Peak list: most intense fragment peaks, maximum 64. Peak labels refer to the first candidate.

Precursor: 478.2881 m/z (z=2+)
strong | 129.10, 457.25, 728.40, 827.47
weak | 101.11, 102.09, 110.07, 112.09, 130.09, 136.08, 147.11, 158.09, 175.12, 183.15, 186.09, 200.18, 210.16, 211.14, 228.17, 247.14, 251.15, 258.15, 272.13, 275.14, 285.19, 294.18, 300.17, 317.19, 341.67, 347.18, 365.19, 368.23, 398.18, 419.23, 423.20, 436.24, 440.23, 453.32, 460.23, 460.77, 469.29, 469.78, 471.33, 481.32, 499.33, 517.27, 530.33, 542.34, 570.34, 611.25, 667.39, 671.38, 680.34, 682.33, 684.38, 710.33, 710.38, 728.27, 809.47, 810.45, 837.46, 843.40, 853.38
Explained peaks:
mz,ion
175.12,y1
457.25,y4
570.34,y5
671.38,y6
728.40,y7
827.47,y8
228.17,b2
285.19,b3
499.33,b5
158.09,y1-NH3
272.13,y2-NH3
440.23,y4-NH3
809.47,y8-H2O
210.16,b2-H2O
211.14,b2-NH3
368.23,b4-H2O
481.32,b5-H2O
101.11,a1
200.18,a2
471.33,a5
469.29,precursor-H2O 2+
186.09,internal-AN
258.15,internal-VGT
112.09,Imm-R-NH3
Ranking:
1) KVGTIPANR - secure
Mods: none; Monoisotopic mass: 954.5611 Da; Precursor error: +0.6 ppm; Intensity explained: 58%; Cleavages seen: 6 of 8; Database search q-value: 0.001; Residues whose order the peaks leave open: P6-N8

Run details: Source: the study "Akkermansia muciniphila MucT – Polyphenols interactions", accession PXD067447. The origin of the sample is Akkermansia muciniphila ATCC BAA-835. The sample: strain: MucT (ATCC BAA-835); material: cells; medium: basal medium; treatment: vehicle control; time: 12 h. The sample was digested using trypsin. The measurements used Orbitrap Exploris 480 as the mass spectrometer and HCD for fragmentation.